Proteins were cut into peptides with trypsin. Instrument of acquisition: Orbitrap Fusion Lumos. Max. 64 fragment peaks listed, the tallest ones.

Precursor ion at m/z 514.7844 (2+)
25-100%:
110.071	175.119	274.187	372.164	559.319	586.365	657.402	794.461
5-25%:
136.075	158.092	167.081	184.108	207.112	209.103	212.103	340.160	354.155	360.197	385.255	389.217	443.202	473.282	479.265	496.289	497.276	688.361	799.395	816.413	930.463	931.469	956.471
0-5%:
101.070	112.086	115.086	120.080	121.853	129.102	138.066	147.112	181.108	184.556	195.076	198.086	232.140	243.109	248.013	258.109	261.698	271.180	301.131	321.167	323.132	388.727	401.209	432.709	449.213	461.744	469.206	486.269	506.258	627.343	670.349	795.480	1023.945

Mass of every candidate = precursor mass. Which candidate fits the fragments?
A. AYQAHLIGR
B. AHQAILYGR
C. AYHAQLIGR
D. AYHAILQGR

Candidate D.

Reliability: 99%
Marked peaks:
Imm-Q	101.07
Imm-H	110.07
Imm-R-NH3	112.09
Imm-Y	136.08
y1-NH3	158.09
y1	175.12
int HA-CO	181.11
a2	207.11
int HA	209.10
y2	232.14
int YH	301.13
b3-H2O	354.16
y3	360.20
b3	372.16
y7-NH3^2+	389.22
b4	443.20
y4	473.28
y8^2+	479.27
y5	586.37
y6	657.40
y7	794.46